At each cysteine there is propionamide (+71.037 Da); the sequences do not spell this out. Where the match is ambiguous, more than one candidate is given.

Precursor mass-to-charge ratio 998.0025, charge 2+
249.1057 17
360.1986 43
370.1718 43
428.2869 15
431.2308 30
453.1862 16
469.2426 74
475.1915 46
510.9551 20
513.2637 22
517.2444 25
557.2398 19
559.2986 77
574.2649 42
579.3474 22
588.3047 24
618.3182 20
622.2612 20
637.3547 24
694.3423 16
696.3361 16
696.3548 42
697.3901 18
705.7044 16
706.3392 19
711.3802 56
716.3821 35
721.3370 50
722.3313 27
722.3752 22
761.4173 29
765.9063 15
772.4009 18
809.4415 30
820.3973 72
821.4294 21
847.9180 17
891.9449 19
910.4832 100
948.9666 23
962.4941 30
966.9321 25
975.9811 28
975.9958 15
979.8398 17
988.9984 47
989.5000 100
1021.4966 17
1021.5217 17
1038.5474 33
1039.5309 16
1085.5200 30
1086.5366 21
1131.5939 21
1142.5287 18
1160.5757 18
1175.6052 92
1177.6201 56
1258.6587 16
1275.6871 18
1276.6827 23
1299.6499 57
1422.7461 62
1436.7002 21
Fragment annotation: 360.1986 y3, 431.2308 y4, 559.2986 y5, 696.3548 y6, 809.4415 y7, 910.4832 y8, 1038.5474 y9, 1175.6052 y10, 588.3047 y10^2, 711.3802 y12^2, 847.9180 y14^2, 475.1915 b4, 574.2649 b5, 721.3370 b6, 820.3973 b7, 1085.5200 b9, 1299.6499 b11, 1436.7002 b12, 1021.5217 y9-17, 557.2398 b5-17, 988.9984 p-18^2, 989.5000 p-17^2
Ranking:
  VNSCVFVHQTLHQANAR | 99%
Modifications: only the fixed ones | Elemental formula: C85H135N29O25S | Matched intensity: 51% | Bonds covered: 12 of 16 | Protein match: Cytoplasmic dynein 1 heavy chain 1 (DYNC1H1, Q14204) | Position in protein: 3144-3160 | Organism: Homo sapiens | Measured neutral mass: 1993.990 Da | Peptide ends: one end was not made by the enzyme | Residues whose order the peaks leave open: V1-S3, N15-R17

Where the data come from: Sampled organism(s): Homo sapiens. The sample: material: cerebral cortex; clinical group: Alzheimer disease; extract: sarkosyl-insoluble fraction. Proteolytic enzyme: trypsin. Instrument used: timsTOF Pro.